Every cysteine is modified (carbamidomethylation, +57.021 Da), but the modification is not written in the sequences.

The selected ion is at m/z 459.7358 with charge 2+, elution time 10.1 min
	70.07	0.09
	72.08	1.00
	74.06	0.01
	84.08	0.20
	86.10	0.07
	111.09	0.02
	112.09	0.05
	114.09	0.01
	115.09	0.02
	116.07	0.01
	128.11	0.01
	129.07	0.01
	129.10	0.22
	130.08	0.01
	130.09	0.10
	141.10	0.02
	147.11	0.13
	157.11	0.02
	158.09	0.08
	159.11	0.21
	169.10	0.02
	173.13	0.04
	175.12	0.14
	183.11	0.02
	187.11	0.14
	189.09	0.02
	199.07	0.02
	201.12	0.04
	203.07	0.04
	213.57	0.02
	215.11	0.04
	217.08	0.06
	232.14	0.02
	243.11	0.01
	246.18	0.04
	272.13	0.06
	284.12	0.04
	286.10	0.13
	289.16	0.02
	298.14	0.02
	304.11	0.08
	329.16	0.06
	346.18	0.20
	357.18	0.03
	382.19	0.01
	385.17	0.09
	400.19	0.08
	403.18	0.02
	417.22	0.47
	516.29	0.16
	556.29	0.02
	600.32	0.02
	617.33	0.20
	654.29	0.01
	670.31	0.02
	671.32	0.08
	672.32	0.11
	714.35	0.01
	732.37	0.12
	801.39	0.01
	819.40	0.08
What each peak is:
72.08,imm. V
74.06,imm. T
112.09,imm. R-NH3
129.07,int(AG)
157.11,y1-H2O
158.09,y1-NH3
159.11,a2
169.10,b2-H2O
173.13,int(TV-CO)
175.12,y1
183.11,int(TV-H2O)
187.11,b2
189.09,int(DT-CO)
199.07,int(DT-H2O)
201.12,int(TV)
203.07,int(SD)
215.11,y2-NH3
217.08,int(DT)
232.14,y2
243.11,int(AGGG)
272.13,y3-NH3
284.12,b3-H2O
286.10,int(SDT-H2O)
289.16,y3
304.11,int(SDT)
329.16,y4-NH3
346.18,y4
385.17,b4-H2O
400.19,y5-NH3
403.18,b4
417.22,y5
516.29,y6
617.33,y7
714.35,y8-H2O
732.37,y8
801.39,y9-H2O
819.40,y9
Leading candidate: VSDTVAGGGR
Estimated probability: 99%
Close rivals: -
PTMs: none; Theoretical neutral mass: 917.4567 Da; Precursor mass error: +0.4 ppm; Intensity explained: 74%; Bonds covered: 9 of 9; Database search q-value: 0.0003; Observed mass: 917.457 Da; Residues the ladder does not order: none

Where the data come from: This sample is of Hyphomicrobium sp. MC8b origin. The sample: strain: MC8b; material: cells; medium: mineral minimal medium; time: exponential phase; genome: PRJEB40967. Enzyme: trypsin. Acquisition instrument: Q Exactive HF.